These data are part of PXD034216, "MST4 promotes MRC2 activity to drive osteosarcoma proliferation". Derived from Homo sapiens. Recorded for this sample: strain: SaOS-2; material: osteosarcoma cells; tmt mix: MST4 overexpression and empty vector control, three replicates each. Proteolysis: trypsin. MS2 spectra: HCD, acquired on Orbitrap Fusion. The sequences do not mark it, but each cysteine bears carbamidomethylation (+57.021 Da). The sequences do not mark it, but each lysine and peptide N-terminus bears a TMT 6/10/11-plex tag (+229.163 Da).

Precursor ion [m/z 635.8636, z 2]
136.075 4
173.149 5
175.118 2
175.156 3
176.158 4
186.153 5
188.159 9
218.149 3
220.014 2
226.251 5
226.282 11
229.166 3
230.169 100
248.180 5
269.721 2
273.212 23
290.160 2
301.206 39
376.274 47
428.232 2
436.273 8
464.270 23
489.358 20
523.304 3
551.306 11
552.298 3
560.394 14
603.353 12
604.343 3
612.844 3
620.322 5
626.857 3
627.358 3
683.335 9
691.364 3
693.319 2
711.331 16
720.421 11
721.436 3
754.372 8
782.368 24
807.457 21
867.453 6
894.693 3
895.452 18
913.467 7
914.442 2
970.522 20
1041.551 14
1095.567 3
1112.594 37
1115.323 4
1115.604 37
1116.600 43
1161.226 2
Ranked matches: {"AYSCALK": 0.99}
Modified residues: only the fixed ones
Formula: C51[13C]8H97N11[15N]2O15S
Calculated mass: 1269.7157 Da
Mass error: -2.4 ppm
Explained intensity: 64%
Bonds covered: 6 of 6
Neutral mass: 1269.713 Da
Residues the ladder does not order: none
Explained peaks: [(136.075, "imm Y"), (230.169, "tag ion"), (273.212, "a1+"), (301.206, "b1+"), (376.274, "y1+"), (436.273, "a2+"), (464.270, "b2+"), (489.358, "y2+"), (523.304, "a3+"), (551.306, "b3+"), (560.394, "y3+"), (626.857, "precursor-H2O++"), (627.358, "precursor-H2O++ 13C"), (683.335, "a4+"), (693.319, "b4-H2O+"), (711.331, "b4+"), (720.421, "y4+"), (754.372, "a5+"), (782.368, "b5+"), (807.457, "y5+"), (867.453, "a6+"), (895.452, "b6+"), (970.522, "y6+")]